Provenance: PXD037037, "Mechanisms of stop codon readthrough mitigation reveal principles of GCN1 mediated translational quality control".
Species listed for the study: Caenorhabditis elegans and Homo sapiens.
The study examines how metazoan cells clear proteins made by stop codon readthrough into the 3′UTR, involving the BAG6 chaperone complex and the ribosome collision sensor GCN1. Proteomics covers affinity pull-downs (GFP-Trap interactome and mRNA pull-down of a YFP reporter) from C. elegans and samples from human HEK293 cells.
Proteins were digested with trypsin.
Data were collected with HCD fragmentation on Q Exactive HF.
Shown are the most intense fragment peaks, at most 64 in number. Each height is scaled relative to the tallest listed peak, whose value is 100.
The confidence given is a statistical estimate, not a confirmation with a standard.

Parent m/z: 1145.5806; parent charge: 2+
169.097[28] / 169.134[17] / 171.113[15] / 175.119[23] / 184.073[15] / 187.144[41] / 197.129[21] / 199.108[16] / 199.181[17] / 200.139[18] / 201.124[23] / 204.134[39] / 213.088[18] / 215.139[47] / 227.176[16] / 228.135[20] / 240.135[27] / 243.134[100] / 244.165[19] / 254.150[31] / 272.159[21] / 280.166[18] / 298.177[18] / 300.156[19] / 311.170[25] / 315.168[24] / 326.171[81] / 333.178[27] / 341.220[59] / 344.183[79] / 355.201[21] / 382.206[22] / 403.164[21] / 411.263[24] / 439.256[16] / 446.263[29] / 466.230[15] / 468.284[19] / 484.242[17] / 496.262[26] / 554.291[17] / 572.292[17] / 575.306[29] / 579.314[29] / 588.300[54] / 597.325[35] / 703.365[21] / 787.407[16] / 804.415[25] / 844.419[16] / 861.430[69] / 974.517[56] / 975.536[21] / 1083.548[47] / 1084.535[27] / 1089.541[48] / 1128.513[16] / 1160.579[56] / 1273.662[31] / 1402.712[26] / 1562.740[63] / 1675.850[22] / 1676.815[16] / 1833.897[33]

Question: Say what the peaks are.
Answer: y2 +GK = 204.134; y3 +E = 333.178; y4 +L = 446.263; y5 +E = 575.306; y6 +Q = 703.365; y7 +T = 804.415; y8 +G = 861.430; y9 +L = 974.517; y10 +D = 1089.541; y11 +A = 1160.579; y12 +L = 1273.662; y13 +E = 1402.712; y14 +C(cam) = 1562.740; y15 +I = 1675.850; y17 +GT = 1833.897; b2 +LE = 243.134; b3 +T = 344.183; y3-H2O = 315.168; y8-NH3 = 844.419; b3-H2O = 326.171; b4-H2O = 439.256; b6-H2O = 597.325; a2 = 215.139; internal IG = 171.113; internal TIG-H2O = 254.150; internal TIG = 272.159; internal LAD = 300.156; internal IC(cam)E = 403.164

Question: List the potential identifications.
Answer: LETIGTIC(cam)ELADLGTQELEGK (99%)

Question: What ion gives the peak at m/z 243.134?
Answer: It is b2 at m/z 243.134: the first 2 residues (LE), charge 1+.

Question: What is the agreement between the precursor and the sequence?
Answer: Calculated m/z: 1145.5778; error: +2.5 ppm.